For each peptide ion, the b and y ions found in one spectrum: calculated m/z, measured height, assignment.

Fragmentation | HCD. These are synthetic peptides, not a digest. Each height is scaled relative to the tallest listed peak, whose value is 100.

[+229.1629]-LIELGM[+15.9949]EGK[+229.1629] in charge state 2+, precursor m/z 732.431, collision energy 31
<pre>
mz 343.2543 y 100 ann b1
mz 376.2757 y 14 ann y1
mz 433.2972 y 68 ann y2
mz 456.3383 y 80 ann b2
mz 562.3398 y 30 ann y3
mz 585.3809 y 99 ann b3
mz 698.4650 y 74 ann b4
mz 709.3752 y 8 ann y4
mz 755.4865 y 25 ann b5
mz 766.3967 y 60 ann y5
mz 879.4807 y 46 ann y6
mz 902.5219 y 5 ann b6
mz 1008.5233 y 51 ann y7
mz 1031.5645 y 31 ann b7
mz 1088.5859 y 4 ann b8
mz 1121.6074 y 50 ann y8
</pre>

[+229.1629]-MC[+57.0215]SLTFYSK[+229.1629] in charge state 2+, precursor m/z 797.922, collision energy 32
<pre>
mz 361.2107 y 100 ann b1
mz 376.2757 y 60 ann y1
mz 463.3078 y 80 ann y2
mz 521.2413 y 40 ann b2
mz 608.2734 y 60 ann b3
mz 626.3711 y 80 ann y3
mz 721.3574 y 80 ann b4
mz 773.4395 y 80 ann y4
mz 822.4051 y 80 ann b5
mz 874.4872 y 80 ann y5
mz 969.4735 y 60 ann b6
mz 987.5712 y 40 ann y6
mz 1074.6033 y 40 ann y7
mz 1132.5369 y 40 ann b7
mz 1219.5688 y 20 ann b8
mz 1234.6339 y 60 ann y8
</pre>

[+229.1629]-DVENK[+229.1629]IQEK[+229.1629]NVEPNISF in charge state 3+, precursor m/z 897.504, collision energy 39
<pre>
mz 166.0863 y 42 ann y1
mz 253.1183 y 36 ann y2
mz 345.1971 y 100 ann b1
mz 444.2656 y 28 ann b2
mz 522.8081 y 48 ann b5++
mz 573.3082 y 37 ann b3
mz 577.2980 y 6 ann y5
mz 579.3502 y 26 ann b6++
mz 643.3795 y 28 ann b7++
mz 687.3511 y 22 ann b4
mz 707.9008 y 18 ann b8++
mz 886.5297 y 13 ann b9++
mz 943.5511 y 36 ann b10++
mz 993.0854 y 11 ann b11++
mz 1002.5801 y 5 ann y13++
mz 1044.6090 y 15 ann b5
mz 1057.6067 y 15 ann b12++
mz 1157.6930 y 10 ann b6
mz 1163.1545 y 8 ann b14++
mz 1285.7516 y 7 ann b7
mz 1414.7942 y 8 ann b8
</pre>

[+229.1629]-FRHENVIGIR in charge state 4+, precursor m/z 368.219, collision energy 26
<pre>
mz 175.1190 y 16 ann y1
mz 267.1519 y 1 ann b4+++
mz 288.2030 y 3 ann y2
mz 305.1662 y 11 ann b5+++
mz 335.7030 y 4 ann b3++
mz 345.2245 y 82 ann y3
mz 400.2242 y 11 ann b4++
mz 457.2457 y 100 ann b5++
mz 458.3085 y 16 ann y4
mz 506.7799 y 50 ann b6++
mz 533.3397 y 1 ann b2
mz 913.4842 y 2 ann b5
</pre>

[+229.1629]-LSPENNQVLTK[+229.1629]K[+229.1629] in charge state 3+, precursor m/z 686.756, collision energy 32
<pre>
mz 343.2543 y 49 ann b1
mz 367.2704 y 4 ann y2++
mz 376.2757 y 30 ann y1
mz 417.7943 y 19 ann y3++
mz 430.2863 y 58 ann b2
mz 474.3363 y 35 ann y4++
mz 523.8705 y 18 ann y5++
mz 587.8998 y 13 ann y6++
mz 644.9213 y 12 ann y7++
mz 656.3817 y 27 ann b4
mz 701.9427 y 20 ann y8++
mz 733.5336 y 15 ann y2
mz 766.4641 y 5 ann y9++
mz 770.4246 y 22 ann b5
mz 814.9904 y 100 ann y10++
mz 834.5813 y 38 ann y3
mz 841.9957 y 22 ann b11++
mz 858.5065 y 88 ann y11++
mz 884.4675 y 17 ann b6
mz 947.6653 y 51 ann y4
mz 1012.5261 y 21 ann b7
mz 1046.7338 y 18 ann y5
mz 1111.5945 y 12 ann b8
mz 1174.7924 y 3 ann y6
mz 1224.6786 y 7 ann b9
mz 1288.8353 y 2 ann y7
mz 1402.8782 y 2 ann y8
</pre>

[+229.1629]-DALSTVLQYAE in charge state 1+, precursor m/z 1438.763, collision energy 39
<pre>
mz 345.1971 y 66 ann b1
mz 416.2343 y 80 ann b2
mz 529.3184 y 68 ann b3
mz 616.3503 y 69 ann b4
mz 717.3980 y 100 ann b5
mz 816.4664 y 47 ann b6
mz 929.5505 y 23 ann b7
mz 1057.6091 y 10 ann b8
</pre>

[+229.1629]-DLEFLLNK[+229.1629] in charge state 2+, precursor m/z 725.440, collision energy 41
<pre>
mz 345.1971 y 99 ann b1
mz 376.2757 y 34 ann y1
mz 458.2812 y 34 ann b2
mz 490.3187 y 42 ann y2
mz 587.3238 y 100 ann b3
mz 603.4027 y 31 ann y3
mz 716.4868 y 14 ann y4
mz 734.3922 y 70 ann b4
mz 847.4763 y 39 ann b5
mz 863.5552 y 11 ann y5
mz 960.5604 y 12 ann b6
mz 992.5978 y 4 ann y6
mz 1074.6033 y 4 ann b7
mz 1105.6819 y 4 ann y7
</pre>

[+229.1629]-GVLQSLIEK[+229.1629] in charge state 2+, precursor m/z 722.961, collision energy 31
<pre>
mz 287.1917 y 15 ann b1
mz 376.2757 y 69 ann y1
mz 386.2601 y 64 ann b2
mz 499.3441 y 55 ann b3
mz 505.3183 y 59 ann y2
mz 618.4024 y 47 ann y3
mz 627.4027 y 61 ann b4
mz 714.4348 y 100 ann b5
mz 731.4865 y 24 ann y4
mz 818.5185 y 60 ann y5
mz 827.5188 y 47 ann b6
mz 940.6029 y 44 ann b7
mz 946.5771 y 49 ann y6
mz 1059.6611 y 53 ann y7
mz 1069.6455 y 51 ann b8
mz 1158.7295 y 12 ann y8
</pre>